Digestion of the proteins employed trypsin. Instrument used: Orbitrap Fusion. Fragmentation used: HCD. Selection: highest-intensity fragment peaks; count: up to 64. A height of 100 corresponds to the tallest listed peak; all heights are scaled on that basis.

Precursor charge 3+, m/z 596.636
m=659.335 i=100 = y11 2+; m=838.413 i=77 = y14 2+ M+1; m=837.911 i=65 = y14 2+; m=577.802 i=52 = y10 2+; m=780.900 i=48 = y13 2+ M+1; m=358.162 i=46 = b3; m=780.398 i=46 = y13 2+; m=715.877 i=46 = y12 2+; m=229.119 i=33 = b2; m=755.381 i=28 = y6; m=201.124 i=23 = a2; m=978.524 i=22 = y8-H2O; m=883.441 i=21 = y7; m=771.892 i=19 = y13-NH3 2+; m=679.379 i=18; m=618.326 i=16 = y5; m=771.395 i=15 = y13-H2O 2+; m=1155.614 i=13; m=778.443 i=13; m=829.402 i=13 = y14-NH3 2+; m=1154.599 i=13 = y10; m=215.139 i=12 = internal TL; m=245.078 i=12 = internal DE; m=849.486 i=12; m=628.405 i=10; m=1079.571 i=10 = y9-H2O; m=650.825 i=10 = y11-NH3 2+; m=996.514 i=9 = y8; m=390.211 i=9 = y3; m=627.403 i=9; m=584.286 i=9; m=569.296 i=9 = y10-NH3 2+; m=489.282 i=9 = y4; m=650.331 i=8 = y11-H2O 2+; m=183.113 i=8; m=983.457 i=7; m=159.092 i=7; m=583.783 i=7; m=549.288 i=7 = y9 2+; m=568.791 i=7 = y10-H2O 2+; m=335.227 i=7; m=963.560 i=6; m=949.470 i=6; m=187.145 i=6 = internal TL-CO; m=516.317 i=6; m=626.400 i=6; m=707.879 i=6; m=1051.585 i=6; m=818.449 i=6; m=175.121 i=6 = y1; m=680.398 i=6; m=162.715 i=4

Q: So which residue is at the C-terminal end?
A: Residue: arginine (R).

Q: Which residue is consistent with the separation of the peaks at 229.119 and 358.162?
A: The match is glutamate (E): gap 129.043, residue mass 129.043.

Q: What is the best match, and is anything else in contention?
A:
  IDELYGTLQHEVSQR 0.99

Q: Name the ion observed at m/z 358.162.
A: The ion at m/z 358.162 is b3, corresponding to the first 3 residues (IDE), charge 1+.